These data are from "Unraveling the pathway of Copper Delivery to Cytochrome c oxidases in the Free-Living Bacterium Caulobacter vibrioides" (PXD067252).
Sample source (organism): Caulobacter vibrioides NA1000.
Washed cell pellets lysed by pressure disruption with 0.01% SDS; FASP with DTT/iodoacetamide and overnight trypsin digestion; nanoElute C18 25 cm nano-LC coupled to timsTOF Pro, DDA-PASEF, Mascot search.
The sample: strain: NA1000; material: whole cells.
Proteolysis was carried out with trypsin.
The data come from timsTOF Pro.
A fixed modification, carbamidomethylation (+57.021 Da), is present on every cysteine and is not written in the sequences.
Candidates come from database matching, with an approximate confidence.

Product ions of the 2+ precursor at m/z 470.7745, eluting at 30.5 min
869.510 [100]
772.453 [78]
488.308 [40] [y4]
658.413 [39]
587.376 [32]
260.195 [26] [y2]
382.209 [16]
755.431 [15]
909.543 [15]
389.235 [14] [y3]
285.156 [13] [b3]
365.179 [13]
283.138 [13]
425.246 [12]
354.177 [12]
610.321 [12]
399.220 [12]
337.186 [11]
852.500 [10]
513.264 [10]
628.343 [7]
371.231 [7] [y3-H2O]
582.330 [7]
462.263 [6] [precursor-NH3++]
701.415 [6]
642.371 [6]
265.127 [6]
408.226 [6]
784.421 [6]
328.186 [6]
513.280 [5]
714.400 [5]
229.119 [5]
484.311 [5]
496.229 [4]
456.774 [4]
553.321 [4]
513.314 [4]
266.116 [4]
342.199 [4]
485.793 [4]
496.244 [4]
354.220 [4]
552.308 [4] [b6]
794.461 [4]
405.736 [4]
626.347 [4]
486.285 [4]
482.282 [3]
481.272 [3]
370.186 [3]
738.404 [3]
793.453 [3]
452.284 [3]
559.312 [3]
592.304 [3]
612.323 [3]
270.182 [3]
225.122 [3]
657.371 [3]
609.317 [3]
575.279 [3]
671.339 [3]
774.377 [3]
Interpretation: LNGAPVELK (prob. 55%)